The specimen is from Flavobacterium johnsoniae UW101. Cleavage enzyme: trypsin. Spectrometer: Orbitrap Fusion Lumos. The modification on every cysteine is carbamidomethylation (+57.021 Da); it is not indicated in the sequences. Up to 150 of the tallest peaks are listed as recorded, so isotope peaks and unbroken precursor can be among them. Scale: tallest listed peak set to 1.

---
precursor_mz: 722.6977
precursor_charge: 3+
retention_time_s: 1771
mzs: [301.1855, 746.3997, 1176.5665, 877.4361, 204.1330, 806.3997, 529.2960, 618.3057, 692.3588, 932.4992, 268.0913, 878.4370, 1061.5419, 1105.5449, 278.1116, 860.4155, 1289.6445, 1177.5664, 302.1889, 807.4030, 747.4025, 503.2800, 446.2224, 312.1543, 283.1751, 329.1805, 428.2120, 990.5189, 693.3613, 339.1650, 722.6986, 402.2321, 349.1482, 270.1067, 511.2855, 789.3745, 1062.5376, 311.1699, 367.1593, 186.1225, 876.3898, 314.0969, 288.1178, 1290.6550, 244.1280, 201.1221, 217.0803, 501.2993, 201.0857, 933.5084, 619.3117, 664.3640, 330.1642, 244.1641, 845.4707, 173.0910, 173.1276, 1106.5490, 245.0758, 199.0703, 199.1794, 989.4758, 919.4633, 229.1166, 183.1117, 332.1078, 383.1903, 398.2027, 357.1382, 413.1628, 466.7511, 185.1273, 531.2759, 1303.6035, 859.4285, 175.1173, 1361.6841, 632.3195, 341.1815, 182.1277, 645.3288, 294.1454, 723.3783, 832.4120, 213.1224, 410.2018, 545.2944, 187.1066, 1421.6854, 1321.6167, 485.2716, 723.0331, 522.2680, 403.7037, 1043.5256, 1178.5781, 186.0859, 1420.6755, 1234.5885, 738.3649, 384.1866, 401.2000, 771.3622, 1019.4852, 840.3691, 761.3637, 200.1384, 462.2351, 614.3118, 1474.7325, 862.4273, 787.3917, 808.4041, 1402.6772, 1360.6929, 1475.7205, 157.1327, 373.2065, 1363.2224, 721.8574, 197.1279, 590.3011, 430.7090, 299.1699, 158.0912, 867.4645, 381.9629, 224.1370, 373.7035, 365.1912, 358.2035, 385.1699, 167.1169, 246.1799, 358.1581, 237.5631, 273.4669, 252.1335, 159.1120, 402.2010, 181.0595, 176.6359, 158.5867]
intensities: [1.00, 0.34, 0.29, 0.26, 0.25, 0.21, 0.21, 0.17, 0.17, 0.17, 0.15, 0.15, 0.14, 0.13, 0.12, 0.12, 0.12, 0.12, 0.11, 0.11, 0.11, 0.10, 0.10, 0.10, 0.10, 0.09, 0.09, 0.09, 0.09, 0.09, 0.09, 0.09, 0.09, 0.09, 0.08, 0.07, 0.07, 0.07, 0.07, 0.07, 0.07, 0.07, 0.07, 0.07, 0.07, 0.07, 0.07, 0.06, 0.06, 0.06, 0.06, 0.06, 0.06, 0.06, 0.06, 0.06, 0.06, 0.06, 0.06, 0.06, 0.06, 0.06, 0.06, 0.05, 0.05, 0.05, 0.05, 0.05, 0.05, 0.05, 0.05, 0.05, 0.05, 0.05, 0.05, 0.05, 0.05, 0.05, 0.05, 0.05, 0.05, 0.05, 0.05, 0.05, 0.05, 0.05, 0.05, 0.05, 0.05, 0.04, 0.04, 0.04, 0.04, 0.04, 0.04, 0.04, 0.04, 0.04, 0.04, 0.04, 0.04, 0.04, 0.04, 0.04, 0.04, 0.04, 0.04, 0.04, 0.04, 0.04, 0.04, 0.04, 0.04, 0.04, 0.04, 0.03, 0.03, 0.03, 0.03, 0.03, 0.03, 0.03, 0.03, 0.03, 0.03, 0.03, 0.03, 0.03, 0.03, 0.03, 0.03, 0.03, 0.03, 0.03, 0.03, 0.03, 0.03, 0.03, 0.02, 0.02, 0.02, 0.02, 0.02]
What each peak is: y3 301.1855, y7 746.3997, y11 1176.5665, b8 877.4361, y2 204.1330, b7 806.3997, b5 529.2960, y6 618.3057, b6 692.3588, y9 932.4992, b8 13C 878.4370, y10 1061.5419, b10 1105.5449, int(YN) 278.1116, b8-NH3 860.4155, y12 1289.6445, y11 13C 1177.5664, y3 13C 302.1889, b7 13C 807.4030, y7 13C 747.4025, y5 503.2800, int(KN[Deamidated]TT) 446.2224, b3-NH3 312.1543, y3-H2O 283.1751, b3 329.1805, b9 990.5189, b6 13C 693.3613, parent+++ 722.6986, y4 402.2321, int(YNA) 349.1482, int(AES-H2O) 270.1067, b5-H2O 511.2855, b7-NH3 789.3745, y10 13C 1062.5376, b3-H2O 311.1699, y2-H2O 186.1225, int(DES-H2O) 314.0969, int(AES) 288.1178, y12 13C 1290.6550, int(KN[Deamidated]) 244.1280, int(SL) 201.1221, int(ES) 217.0803, a5 501.2993, int(AE) 201.0857, y9 13C 933.5084, y6 13C 619.3117, a6 664.3640, int(ESL) 330.1642, y8 845.4707, int(AE-CO) 173.0910, int(SL-CO) 173.1276, b10 13C 1106.5490, int(DE) 245.0758, int(ES-H2O) 199.0703, y17++ 919.4633, int(LD) 229.1166, b2-NH3 183.1117, int(DES) 332.1078, b4-H2O 398.2027, y9++ 466.7511, int(AL) 185.1273, y10++ 531.2759, b12-H2O 1303.6035, b8-H2O 859.4285, b2-H2O 182.1277, y12++ 645.3288, b15++ 832.4120, y2-NH3 187.1066, b13 13C 1421.6854, b12 1321.6167, y5-H2O 485.2716, parent+++ 13C 723.0331, y10-H2O++ 522.2680, b7++ 403.7037, y10-H2O 1043.5256, y11 13C2 1178.5781, int(NA) 186.0859, b13 1420.6755, b11 1234.5885, int(AESL) 401.2000, b2 200.1384, int(LYNA) 462.2351, y14 1474.7325, b7 13C2 808.4041, b13-H2O 1402.6772, y13 1360.6929, int(AL-CO) 157.1327, b8-NH3++ 430.7090, int(NAL) 299.1699, int(NA-CO) 158.0912, y7++ 373.7035, y7-NH3++ 365.1912, int(LDE) 358.1581, int(AESL) 13C 402.2010
ID: KAESLYNALDESVKN[Deamidated]TTPGK
Match confidence: confident, 99%
Could also be: none
Formula: C93H152N24O35; Theoretical neutral mass: 2165.0852 Da; Precursor mass error: -6.4 ppm; Explained intensity: 80%; Protein match: Hypothetical lipoprotein (Fjoh_4343, A5FBR6); Position in protein: 209-228; Order not fixed by the main ion series: K1-A2, S4-L5, G19-K20